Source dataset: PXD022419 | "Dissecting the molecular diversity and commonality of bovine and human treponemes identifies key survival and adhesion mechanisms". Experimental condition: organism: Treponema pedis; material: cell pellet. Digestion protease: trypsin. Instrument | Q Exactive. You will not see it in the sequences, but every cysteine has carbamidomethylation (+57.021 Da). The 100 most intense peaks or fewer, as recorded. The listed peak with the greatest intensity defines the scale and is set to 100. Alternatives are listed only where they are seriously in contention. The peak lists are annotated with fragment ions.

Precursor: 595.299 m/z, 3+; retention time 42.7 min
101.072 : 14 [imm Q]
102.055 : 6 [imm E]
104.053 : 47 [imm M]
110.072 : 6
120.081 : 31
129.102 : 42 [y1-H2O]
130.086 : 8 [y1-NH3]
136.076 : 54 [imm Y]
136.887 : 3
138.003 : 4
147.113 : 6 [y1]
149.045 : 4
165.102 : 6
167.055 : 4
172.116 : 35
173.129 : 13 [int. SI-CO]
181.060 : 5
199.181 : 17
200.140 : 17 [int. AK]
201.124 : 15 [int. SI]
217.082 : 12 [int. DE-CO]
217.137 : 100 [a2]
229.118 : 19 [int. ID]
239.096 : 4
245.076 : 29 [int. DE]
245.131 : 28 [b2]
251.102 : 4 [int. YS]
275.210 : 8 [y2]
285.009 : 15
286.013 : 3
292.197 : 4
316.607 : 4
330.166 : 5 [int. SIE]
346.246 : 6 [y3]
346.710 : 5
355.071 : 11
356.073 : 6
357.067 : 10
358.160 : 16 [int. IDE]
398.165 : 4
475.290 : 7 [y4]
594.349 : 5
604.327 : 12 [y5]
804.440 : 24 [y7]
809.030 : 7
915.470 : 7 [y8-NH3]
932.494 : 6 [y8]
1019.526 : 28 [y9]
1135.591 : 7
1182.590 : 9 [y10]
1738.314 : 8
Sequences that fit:
* MLIDEYSQSIEEAKK 99%
Explained intensity: 72%
Bond coverage: 10 of 14
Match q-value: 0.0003